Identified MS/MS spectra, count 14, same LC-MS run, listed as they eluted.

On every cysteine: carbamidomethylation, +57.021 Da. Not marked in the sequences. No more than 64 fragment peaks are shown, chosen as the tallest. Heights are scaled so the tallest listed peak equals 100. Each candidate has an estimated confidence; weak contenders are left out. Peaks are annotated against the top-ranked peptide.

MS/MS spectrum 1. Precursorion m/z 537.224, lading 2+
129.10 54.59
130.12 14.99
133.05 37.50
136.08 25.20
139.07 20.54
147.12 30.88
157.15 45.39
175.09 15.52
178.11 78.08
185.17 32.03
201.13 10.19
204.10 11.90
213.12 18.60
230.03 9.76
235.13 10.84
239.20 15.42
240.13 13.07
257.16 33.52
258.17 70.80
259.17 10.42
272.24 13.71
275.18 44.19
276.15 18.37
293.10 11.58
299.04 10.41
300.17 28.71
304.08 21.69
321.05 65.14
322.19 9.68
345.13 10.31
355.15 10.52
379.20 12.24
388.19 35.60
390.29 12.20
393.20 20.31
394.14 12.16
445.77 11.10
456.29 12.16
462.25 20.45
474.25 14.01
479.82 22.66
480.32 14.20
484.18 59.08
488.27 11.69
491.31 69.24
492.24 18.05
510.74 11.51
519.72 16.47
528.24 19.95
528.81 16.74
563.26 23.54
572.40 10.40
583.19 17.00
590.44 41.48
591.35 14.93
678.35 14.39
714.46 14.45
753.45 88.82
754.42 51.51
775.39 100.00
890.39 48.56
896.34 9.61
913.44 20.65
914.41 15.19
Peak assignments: 147.12: y1; 275.18: y2; 390.29: y3; 491.31: y4; 590.44: y5; 753.45: y6; 913.44: y7; 321.05: b2; 484.18: b3; 583.19: b4; 129.10: y1-H2O; 257.16: y2-H2O; 474.25: y4-NH3; 133.05: a1; 293.10: a2; 528.24: p-H2O++; 136.08: imm(Y); 492.24: y4 M+1; 591.35: y5 M+1; 754.42: y6 M+1; 914.41: y7 M+1
Proposed peptides: {"CCYVTDQK": "almost certain, 99%"}
Share of listed intensity explained: 44%
Bonds covered: 7 of 7

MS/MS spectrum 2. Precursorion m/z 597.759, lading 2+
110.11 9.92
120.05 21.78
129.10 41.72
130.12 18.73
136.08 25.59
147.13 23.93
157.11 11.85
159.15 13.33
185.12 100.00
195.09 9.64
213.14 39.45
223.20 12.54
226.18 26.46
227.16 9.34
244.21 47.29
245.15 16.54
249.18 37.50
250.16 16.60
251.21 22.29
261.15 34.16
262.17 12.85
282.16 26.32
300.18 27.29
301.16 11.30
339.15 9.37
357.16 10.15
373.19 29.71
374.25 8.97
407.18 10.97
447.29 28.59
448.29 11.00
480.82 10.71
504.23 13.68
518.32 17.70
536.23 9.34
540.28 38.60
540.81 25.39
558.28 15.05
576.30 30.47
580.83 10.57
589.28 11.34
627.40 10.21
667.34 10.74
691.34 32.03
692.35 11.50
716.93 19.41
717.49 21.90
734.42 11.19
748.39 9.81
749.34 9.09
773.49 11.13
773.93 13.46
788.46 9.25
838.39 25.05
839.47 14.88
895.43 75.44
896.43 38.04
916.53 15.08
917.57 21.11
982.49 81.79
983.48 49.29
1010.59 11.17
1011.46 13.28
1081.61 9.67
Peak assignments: 147.13: y1; 261.15: y2; 447.29: y3; 576.30: y4; 691.34: y5; 838.39: y6; 895.43: y7; 982.49: y8; 540.28: y9++; 213.14: b2; 300.18: b3; 357.16: b4; 504.23: b5; 748.39: b7; 129.10: y1-H2O; 244.21: y2-NH3; 558.28: y4-H2O; 195.09: b2-H2O; 282.16: b3-H2O; 339.15: b4-H2O; 185.12: a2; 120.05: imm(F); 159.15: imm(W); 448.29: y3 M+1; 692.35: y5 M+1; 839.47: y6 M+1; 896.43: y7 M+1; 983.48: y8 M+1
Proposed peptides: {"DPSGFDEWNK": "almost certain, 99%"}
Share of listed intensity explained: 61%
Bonds covered: 9 of 9

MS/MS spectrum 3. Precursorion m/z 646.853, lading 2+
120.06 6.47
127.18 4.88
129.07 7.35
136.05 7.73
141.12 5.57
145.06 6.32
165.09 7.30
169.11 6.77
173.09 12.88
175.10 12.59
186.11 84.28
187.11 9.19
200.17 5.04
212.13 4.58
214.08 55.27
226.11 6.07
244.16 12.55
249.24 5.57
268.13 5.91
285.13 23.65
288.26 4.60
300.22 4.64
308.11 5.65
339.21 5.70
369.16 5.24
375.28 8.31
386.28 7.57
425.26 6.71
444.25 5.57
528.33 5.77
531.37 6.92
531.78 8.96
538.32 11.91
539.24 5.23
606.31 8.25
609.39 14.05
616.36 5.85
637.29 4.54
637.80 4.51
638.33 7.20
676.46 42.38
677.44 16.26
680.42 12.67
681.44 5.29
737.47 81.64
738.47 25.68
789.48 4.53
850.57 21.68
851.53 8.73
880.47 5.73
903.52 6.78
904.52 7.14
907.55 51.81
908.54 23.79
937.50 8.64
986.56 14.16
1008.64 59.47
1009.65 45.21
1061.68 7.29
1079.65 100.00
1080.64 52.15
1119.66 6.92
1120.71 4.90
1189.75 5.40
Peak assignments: 175.10: y1; 375.28: y3; 538.32: y4; 609.39: y5; 680.42: y6; 737.47: y7; 850.57: y8; 907.55: y9; 1008.64: y10; 1079.65: y11; 214.08: b2; 285.13: b3; 386.28: b4; 1061.68: y11-H2O; 268.13: b3-NH3; 425.26: b5-H2O; 186.11: a2; 528.33: a6; 136.05: imm(Y); 681.44: y6 M+1; 851.53: y8 M+1; 908.54: y9 M+1; 1009.65: y10 M+1; 1080.64: y11 M+1
Proposed peptides: {"NVATGLGAAYTVR": "almost certain, 99%"}
Share of listed intensity explained: 68%
Bonds covered: 10 of 12

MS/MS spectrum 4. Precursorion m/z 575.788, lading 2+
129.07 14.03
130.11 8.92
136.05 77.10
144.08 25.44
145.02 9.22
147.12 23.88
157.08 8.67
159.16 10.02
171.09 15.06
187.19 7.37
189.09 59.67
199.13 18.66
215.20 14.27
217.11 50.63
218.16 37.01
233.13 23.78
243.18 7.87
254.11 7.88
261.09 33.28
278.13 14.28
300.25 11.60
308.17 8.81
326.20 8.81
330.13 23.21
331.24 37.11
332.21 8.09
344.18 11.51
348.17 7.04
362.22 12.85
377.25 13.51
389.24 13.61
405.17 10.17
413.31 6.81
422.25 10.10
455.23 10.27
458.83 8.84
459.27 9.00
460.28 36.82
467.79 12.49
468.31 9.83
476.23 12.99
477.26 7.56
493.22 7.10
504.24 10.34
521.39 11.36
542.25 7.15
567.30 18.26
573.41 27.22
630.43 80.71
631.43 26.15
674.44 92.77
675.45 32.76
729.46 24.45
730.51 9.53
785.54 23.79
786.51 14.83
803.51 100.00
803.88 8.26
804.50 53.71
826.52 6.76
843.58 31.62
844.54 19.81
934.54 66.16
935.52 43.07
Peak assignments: 147.12: y1; 331.24: y3; 460.28: y4; 573.41: y5; 674.44: y6; 803.51: y7; 934.54: y8; 467.79: y8++; 217.11: b2; 348.17: b3; 129.07: y1-H2O; 199.13: b2-H2O; 330.13: b3-H2O; 189.09: a2; 675.45: y6 M+1; 935.52: y8 M+1
Proposed peptides: {"DTMETLELAK": "almost certain, 99%"}
Share of listed intensity explained: 44%
Bonds covered: 7 of 9

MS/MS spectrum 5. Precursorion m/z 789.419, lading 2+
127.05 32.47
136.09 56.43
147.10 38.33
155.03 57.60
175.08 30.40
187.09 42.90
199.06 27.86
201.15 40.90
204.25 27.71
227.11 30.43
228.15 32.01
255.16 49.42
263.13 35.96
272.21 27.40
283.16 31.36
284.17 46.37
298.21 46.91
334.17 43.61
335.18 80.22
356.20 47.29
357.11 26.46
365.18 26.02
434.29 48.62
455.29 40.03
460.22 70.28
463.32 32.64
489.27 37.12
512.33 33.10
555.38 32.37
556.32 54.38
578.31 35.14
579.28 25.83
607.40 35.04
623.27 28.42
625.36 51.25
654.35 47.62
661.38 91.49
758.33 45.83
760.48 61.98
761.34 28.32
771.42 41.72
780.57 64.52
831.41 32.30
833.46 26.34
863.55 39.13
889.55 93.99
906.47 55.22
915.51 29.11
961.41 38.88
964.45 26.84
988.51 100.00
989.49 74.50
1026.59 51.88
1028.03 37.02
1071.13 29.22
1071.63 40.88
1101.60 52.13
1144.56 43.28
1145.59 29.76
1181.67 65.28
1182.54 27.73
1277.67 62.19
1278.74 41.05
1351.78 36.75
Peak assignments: 147.10: y1; 1181.67: y11; 1351.78: y13; 227.11: b2; 298.21: b3; 199.06: a2; 780.57: p-H2O++; 1182.54: y11 M+1
Proposed peptides: {"IIAVTADTSTVTEEK": "highly likely, 90%"}
Share of listed intensity explained: 12%
Bonds covered: 4 of 14

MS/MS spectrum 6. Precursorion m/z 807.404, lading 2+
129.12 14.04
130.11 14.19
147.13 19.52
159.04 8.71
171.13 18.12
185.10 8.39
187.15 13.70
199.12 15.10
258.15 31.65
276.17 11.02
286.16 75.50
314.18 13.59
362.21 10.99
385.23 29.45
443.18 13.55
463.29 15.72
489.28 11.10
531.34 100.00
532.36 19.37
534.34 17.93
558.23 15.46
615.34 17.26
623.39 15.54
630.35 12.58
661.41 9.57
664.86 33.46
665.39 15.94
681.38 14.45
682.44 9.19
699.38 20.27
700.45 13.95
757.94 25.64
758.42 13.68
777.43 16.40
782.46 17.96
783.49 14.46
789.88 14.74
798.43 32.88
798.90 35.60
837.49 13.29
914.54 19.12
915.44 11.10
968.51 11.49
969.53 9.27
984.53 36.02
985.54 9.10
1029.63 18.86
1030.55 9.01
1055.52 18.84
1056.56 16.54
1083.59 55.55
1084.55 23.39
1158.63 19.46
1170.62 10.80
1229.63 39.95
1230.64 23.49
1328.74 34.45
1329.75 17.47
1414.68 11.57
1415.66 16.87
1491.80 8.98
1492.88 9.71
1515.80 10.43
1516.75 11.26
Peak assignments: 147.13: y1; 276.17: y2; 531.34: y5; 630.35: y6; 777.43: y7; 914.54: y8; 1029.63: y9; 1158.63: y10; 1229.63: y11; 615.34: y11++; 1328.74: y12; 664.86: y12++; 757.94: y13++; 286.16: b2; 385.23: b3; 837.49: b7; 984.53: b8; 1083.59: b9; 129.12: y1-H2O; 130.11: y1-NH3; 258.15: a2; 798.43: p-H2O++; 159.04: imm(W); 532.36: y5 M+1; 915.44: y8 M+1; 985.54: b8 M+1; 1030.55: y9 M+1; 1084.55: b9 M+1; 1230.64: y11 M+1; 1329.75: y12 M+1
Proposed peptides: {"VWVAEDHFVPSAEK": "almost certain, 99%"}
Share of listed intensity explained: 62%
Bonds covered: 11 of 13

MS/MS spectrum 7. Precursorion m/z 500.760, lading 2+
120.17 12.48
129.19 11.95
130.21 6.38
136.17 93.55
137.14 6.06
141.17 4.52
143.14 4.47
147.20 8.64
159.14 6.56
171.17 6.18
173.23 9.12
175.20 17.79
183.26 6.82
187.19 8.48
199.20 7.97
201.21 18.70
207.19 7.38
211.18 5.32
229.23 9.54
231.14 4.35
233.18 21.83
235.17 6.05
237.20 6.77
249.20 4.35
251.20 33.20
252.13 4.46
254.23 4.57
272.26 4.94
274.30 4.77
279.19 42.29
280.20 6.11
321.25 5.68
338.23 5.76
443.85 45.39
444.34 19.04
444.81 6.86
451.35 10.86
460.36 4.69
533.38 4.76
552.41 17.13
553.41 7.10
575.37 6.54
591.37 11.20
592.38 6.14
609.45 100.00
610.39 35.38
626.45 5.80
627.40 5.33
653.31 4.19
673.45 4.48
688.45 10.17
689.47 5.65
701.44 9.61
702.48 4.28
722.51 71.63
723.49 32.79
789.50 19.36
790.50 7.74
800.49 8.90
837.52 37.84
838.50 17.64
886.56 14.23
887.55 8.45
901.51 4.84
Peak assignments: 175.20: y1; 338.23: y2; 451.35: y3; 552.41: y4; 609.45: y5; 722.51: y6; 837.52: y7; 279.19: b2; 321.25: y2-NH3; 591.37: y5-H2O; 251.20: a2; 553.41: y4 M+1; 610.39: y5 M+1; 723.49: y6 M+1; 838.50: y7 M+1
Proposed peptides: {"YDIGTLYR": "almost certain, 99%"}
Share of listed intensity explained: 47%
Bonds covered: 7 of 7

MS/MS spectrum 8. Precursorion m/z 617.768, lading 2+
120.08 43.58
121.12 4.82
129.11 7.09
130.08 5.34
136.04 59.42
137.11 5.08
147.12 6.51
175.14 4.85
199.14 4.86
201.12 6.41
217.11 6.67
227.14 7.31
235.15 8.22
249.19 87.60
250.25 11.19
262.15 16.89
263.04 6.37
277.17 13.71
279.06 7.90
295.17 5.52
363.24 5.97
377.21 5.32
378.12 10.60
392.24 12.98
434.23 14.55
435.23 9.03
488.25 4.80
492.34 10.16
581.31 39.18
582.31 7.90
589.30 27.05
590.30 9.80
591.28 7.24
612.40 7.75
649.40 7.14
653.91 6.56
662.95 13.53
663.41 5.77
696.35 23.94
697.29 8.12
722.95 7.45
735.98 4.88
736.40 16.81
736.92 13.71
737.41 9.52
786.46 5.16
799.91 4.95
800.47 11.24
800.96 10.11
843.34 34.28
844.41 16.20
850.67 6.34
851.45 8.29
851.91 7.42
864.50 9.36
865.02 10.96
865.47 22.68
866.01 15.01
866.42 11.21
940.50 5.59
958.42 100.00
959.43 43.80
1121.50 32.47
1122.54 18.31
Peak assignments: 147.12: y1; 262.15: y2; 377.21: y3; 434.23: y4; 581.31: y5; 696.35: y6; 843.34: y7; 958.42: y8; 1121.50: y9; 277.17: b2; 392.24: b3; 129.11: y1-H2O; 940.50: y8-H2O; 249.19: a2; 120.08: imm(F); 136.04: imm(Y); 582.31: y5 M+1; 697.29: y6 M+1; 844.41: y7 M+1; 959.43: y8 M+1; 1122.54: y9 M+1
Proposed peptides: {"LYDFDFGDDK": "almost certain, 99%"}
Share of listed intensity explained: 61%
Bonds covered: 9 of 9

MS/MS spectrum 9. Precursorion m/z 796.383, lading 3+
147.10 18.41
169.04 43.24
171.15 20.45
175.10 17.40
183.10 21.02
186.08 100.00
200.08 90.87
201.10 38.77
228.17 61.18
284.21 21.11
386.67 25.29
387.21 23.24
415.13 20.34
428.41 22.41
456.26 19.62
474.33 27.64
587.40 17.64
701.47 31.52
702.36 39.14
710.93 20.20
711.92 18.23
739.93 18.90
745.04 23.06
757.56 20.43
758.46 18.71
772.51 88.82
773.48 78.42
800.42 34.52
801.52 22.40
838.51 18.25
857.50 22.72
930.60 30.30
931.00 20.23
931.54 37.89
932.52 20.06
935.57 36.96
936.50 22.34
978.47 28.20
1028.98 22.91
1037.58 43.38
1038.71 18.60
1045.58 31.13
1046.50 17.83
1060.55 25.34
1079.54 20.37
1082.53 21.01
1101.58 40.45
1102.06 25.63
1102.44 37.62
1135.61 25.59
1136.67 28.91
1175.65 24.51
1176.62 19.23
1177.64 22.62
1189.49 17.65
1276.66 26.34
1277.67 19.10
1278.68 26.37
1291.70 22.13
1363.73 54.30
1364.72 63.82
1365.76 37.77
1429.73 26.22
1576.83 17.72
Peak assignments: 147.10: y1; 772.51: y7; 935.57: y8; 1082.53: y9; 930.60: y16++; 1101.58: y19++; 186.08: b2; 587.40: y5-NH3; 169.04: b2-NH3; 936.50: y8 M+1
Proposed peptides: {"GQLNDGQVFGCEFYPATDLKK": "highly likely, 90%"}
Share of listed intensity explained: 21%
Bonds covered: 6 of 20

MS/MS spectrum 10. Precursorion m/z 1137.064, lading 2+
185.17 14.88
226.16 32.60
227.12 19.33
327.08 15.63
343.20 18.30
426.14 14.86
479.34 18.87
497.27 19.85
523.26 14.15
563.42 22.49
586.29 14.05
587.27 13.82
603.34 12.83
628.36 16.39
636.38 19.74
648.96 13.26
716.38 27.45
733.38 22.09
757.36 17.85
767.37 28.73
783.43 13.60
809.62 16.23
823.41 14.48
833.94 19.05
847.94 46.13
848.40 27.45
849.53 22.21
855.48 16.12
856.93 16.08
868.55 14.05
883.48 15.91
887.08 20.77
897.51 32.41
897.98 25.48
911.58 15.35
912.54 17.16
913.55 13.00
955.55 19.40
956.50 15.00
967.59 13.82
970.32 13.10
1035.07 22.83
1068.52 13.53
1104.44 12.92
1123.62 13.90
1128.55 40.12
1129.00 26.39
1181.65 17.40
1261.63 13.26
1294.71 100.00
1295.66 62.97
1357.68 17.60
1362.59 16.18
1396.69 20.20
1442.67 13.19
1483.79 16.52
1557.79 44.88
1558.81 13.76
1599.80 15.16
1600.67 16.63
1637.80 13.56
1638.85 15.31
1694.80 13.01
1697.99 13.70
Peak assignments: 716.38: y6; 1261.63: y12; 1362.59: y13; 1637.80: y16; 636.38: b6; 783.43: b7; 911.58: b9; 1557.79: b16; 1694.80: b17; 847.94: b17++; 897.51: b18++; 1035.07: b20++; 868.55: y8-H2O; 823.41: b8-NH3; 1123.62: b12-NH3; 883.48: a9; 1128.55: p-H2O++; 1558.81: b16 M+1; 1638.85: y16 M+1
Proposed peptides: {"IGLTHNFGATGASCAVHVFQSV": "highly likely, 90%"}
Share of listed intensity explained: 30%
Bonds covered: 8 of 21

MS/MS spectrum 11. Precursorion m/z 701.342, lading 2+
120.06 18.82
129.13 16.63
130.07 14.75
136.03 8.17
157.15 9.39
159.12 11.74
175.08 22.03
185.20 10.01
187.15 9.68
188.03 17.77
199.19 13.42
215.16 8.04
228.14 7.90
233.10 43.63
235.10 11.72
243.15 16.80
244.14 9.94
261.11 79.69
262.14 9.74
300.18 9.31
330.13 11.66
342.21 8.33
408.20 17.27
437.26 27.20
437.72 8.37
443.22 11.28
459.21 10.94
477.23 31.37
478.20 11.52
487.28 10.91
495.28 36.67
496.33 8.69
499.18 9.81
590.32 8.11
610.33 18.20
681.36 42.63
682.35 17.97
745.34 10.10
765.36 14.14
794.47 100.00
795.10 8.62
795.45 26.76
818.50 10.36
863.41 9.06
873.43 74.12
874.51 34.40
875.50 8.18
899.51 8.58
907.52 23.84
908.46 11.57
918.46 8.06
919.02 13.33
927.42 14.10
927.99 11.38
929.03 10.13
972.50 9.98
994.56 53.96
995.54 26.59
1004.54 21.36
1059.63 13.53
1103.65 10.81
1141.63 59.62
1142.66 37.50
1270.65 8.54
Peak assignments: 610.33: y5; 681.36: y6; 794.47: y7; 907.52: y8; 994.56: y9; 1141.63: y10; 1270.65: y11; 129.13: y1-H2O; 477.23: b4-H2O; 590.32: b5-H2O; 233.10: a2; 243.15: b2-H2O or y2-H2O; 261.11: b2 or y2; 408.20: b3 or y3; 495.28: y4 or b4; 120.06: imm(F); 478.20: b4-H2O M+1; 682.35: y6 M+1; 908.46: y8 M+1; 995.54: y9 M+1; 1142.66: y10 M+1
Proposed peptides: {"MEFSILADSFNK": "almost certain, 99%"}
Share of listed intensity explained: 53%
Bonds covered: 7 of 11

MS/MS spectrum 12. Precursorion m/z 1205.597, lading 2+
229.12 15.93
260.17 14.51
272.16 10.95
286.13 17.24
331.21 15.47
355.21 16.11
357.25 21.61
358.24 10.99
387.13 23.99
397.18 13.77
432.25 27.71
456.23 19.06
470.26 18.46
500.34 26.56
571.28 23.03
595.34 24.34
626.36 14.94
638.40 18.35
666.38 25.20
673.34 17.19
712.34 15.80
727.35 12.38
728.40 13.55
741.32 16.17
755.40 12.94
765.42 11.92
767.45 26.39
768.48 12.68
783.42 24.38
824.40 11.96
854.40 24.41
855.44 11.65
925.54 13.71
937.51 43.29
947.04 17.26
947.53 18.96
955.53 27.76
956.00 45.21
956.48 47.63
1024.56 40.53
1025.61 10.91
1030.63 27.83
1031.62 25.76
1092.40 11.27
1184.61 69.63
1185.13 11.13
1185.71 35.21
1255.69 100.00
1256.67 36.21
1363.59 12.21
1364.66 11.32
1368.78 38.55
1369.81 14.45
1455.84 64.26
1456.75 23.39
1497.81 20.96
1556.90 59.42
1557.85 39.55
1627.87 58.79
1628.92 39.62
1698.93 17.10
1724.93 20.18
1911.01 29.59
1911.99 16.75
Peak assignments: 260.17: y2; 331.21: y3; 432.25: y4; 595.34: y5; 666.38: y6; 767.45: y7; 937.51: y9; 1024.56: y10; 1184.61: y11; 1255.69: y12; 1368.78: y13; 1455.84: y14; 728.40: y14++; 1556.90: y15; 1627.87: y16; 1698.93: y17; 1911.01: y19; 956.48: y19++; 229.12: b2; 286.13: b3; 500.34: b5; 712.34: b7; 783.42: b8; 854.40: b9; 955.53: b10; 947.04: y19-H2O++; 765.42: b8-H2O; 357.25: a4; 755.40: a8; 768.48: y7 M+1; 855.44: b9 M+1; 1025.61: y10 M+1; 1256.67: y12 M+1; 1369.81: y13 M+1; 1456.75: y14 M+1; 1557.85: y15 M+1; 1628.92: y16 M+1; 1911.99: y19 M+1
Proposed peptides: {"LDGVDPDAATSLACSGLTAYTAIK": "almost certain, 99%"}
Share of listed intensity explained: 70%
Bonds covered: 18 of 23

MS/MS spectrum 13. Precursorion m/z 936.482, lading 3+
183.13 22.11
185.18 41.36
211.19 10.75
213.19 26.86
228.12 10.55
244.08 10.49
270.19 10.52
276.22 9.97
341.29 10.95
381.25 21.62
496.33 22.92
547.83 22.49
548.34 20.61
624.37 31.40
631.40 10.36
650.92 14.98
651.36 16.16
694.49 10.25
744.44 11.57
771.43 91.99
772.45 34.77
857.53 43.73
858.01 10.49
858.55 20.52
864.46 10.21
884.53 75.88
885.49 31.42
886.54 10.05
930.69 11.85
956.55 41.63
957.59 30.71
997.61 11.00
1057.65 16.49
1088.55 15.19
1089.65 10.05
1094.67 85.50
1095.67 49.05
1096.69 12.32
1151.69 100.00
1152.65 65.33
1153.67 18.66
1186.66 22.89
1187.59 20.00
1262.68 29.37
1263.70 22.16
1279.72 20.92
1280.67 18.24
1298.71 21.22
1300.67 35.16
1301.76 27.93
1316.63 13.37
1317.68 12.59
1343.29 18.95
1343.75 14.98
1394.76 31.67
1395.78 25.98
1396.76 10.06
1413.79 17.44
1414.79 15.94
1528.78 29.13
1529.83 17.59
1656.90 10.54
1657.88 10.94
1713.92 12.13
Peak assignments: 381.25: y3; 496.33: y4; 624.37: y5; 771.43: y6; 884.53: y7; 997.61: y8; 1094.67: y9; 547.83: y9++; 1151.69: y10; 1279.72: y11; 1394.76: y12; 213.19: b2; 270.19: b3; 694.49: b7; 956.55: b9; 1057.65: b10; 1186.66: b11; 1300.67: b12; 650.92: b12++; 1413.79: b13; 1528.78: b14; 1656.90: b15; 1713.92: b16; 276.22: y2-H2O; 1262.68: y11-NH3; 185.18: a2; 341.29: a4; 857.53: b8 or b16++; 930.69: p-H2O+++; 772.45: y6 M+1; 885.49: y7 M+1; 957.59: b9 M+1; 1095.67: y9 M+1; 1152.65: y10 M+1; 1187.59: b11 M+1; 1263.70: y11-NH3 M+1; 1280.67: y11 M+1; 1301.76: b12 M+1; 1395.78: y12 M+1; 1414.79: b13 M+1; 1529.83: b14 M+1; 1657.88: b15 M+1
Proposed peptides: {"IVGVTSHYVTENLDQGPIIFQDSFK": "almost certain, 99%"}
Share of listed intensity explained: 80%
Bonds covered: 17 of 24

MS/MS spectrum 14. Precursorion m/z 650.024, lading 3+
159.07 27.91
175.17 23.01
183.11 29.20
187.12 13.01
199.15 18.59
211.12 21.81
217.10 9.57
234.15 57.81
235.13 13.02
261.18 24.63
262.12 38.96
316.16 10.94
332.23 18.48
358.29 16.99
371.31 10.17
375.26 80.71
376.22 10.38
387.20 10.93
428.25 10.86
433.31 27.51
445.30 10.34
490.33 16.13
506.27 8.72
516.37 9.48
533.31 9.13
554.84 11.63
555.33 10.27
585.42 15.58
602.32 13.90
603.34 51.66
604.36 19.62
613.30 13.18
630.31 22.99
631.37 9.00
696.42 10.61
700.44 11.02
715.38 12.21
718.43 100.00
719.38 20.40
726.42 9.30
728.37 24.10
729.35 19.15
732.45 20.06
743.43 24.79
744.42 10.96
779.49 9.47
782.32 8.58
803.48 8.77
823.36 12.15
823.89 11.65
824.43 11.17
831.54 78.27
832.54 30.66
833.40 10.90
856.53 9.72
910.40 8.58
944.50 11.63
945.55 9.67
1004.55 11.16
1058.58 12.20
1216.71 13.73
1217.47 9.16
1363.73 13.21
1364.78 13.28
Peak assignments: 261.18: y2; 332.23: y3; 433.31: y4; 603.34: y6; 718.43: y7; 831.54: y8; 944.50: y9; 1058.58: y10; 1216.71: y12; 1363.73: y13; 262.12: b2; 375.26: b3; 585.42: b5; 732.45: b6; 1004.55: b9; 700.44: y7-H2O; 715.38: b6-NH3; 234.15: a2; 376.22: b3 M+1; 604.36: y6 M+1; 719.38: y7 M+1; 832.54: y8 M+1; 1364.78: y13 M+1
Proposed peptides: {"NFLPIFSANLIDGLTANK": "almost certain, 99%"}
Share of listed intensity explained: 55%
Bonds covered: 12 of 17

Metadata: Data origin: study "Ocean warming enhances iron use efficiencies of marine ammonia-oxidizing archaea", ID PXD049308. The biological material was derived from Nitrosopumilus maritimus SCM1. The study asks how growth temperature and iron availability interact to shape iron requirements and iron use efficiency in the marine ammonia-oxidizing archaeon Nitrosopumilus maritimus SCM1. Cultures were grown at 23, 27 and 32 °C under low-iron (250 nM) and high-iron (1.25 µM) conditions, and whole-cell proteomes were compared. Conditions of this sample: strain: SCM1; material: whole cells; medium: trace metal clean medium with 1 mM ammonia. Digested with trypsin. Analysis was carried out on Orbitrap Fusion. Fragment masses are of low resolution, good to about 0.5 m/z.